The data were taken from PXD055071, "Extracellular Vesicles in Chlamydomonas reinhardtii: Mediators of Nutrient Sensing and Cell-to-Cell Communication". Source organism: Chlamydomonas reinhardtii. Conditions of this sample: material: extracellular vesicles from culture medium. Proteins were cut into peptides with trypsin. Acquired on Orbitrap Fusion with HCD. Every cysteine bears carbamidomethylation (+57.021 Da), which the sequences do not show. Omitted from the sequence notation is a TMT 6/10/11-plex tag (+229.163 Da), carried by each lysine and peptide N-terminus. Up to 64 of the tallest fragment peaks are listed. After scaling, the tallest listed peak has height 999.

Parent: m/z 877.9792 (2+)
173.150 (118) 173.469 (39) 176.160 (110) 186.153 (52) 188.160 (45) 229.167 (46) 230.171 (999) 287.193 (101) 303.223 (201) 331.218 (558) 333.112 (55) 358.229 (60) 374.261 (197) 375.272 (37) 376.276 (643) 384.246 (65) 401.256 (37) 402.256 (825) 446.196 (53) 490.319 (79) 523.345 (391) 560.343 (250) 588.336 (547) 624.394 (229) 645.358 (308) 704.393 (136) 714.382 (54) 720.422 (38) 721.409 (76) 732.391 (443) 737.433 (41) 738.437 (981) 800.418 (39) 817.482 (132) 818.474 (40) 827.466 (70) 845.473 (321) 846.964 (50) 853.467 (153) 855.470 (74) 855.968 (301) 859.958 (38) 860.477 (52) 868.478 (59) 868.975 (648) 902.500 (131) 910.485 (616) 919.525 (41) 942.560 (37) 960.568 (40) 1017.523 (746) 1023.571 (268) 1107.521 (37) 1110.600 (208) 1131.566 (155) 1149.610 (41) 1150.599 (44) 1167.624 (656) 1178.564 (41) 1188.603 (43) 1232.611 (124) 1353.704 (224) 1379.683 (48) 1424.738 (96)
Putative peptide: TAWGSLGDNTFK, very strong, 99%
Elemental formula: C74[13C]8H125N17[15N]2O23
Calculated mass: 1753.9405 Da
Bond coverage: 11 of 11
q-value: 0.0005
Source protein: Pherophorin domain-containing protein (CHLRE_12g506750v5, A0A2K3D2V8)
Organism: Chlamydomonas reinhardtii
Order not shown by the fragments: none
Identified fragments: 230.17 cleaved tag, 303.22 a1, 331.22 b1, 374.26 a2, 376.28 y1, 384.25 b2-H2O, 402.26 b2, 523.35 y2, 560.34 a3, 588.34 b3, 624.39 y3, 645.36 b4, 704.39 a5, 714.38 b5-H2O, 720.42 y4-H2O, 721.41 y4-NH3, 732.39 b5, 738.44 y4, 817.48 a6, 827.47 b6-H2O, 845.47 b6, 853.47 y5, 868.98 p-H2O 2+, 902.50 b7, 910.49 y6, 1017.52 b8, 1023.57 y7, 1110.60 y8, 1131.57 b9, 1149.61 y9-H2O, 1150.60 y9-NH3, 1167.62 y9, 1232.61 b10, 1353.70 y10, 1379.68 b11, 1424.74 y11